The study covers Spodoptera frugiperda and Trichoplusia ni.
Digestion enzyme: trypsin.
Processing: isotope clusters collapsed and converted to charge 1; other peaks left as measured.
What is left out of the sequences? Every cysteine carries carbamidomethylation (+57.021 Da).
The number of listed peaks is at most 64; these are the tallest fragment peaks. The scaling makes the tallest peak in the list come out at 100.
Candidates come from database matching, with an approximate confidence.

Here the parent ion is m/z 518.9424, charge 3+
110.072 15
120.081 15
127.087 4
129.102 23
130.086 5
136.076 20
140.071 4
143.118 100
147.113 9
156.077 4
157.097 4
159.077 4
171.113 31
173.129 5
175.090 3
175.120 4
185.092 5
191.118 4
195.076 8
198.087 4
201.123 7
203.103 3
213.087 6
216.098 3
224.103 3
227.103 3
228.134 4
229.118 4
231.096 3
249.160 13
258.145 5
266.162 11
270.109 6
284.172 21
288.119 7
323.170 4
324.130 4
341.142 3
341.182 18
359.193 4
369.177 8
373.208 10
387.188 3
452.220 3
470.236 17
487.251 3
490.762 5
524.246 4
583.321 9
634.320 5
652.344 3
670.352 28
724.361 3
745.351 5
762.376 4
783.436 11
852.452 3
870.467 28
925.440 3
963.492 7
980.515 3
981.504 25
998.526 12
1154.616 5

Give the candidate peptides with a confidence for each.
AVETGVQSLSLGEHK (99%)

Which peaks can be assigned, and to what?
- 143.118: a2
- 171.113: b2
- 870.467: y8
- 670.352: y6
- 981.504: y9-NH3
- 129.102: y1-H2O
- 284.172: y2
- 470.236: y4
- 110.072: immonium H
- 998.526: y9
- 783.436: y7
- 266.162: y2-H2O
- 583.321: y5
- 147.113: y1
- 288.119: int(ETG)
- 201.123: int(SL)
- 213.087: int(ET-H2O)
- 270.109: int(ETG-H2O)
- 1154.616: y11
- 173.129: int(SL-CO)
- 490.762: y9-H2O++
- 258.145: int(TGV)
- 130.086: y1-NH3
- 228.134: int(VQ)
- 229.118: int(VE)
- 159.077: int(TG)
- 198.087: int(QS-H2O)
- 324.130: int(GEH)
- 157.097: int(GV)
- 203.103: int(ET-CO)
- 852.452: y8-H2O
- 652.344: y6-H2O
- 216.098: int(QS)
- 980.515: y9-H2O
- 231.096: int(ET)
- 387.188: int(VETG)
- 452.220: y4-H2O

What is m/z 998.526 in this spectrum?
m/z 998.526 corresponds to y9, i.e. the last 9 residues (QSLSLGEHK), charge 1+.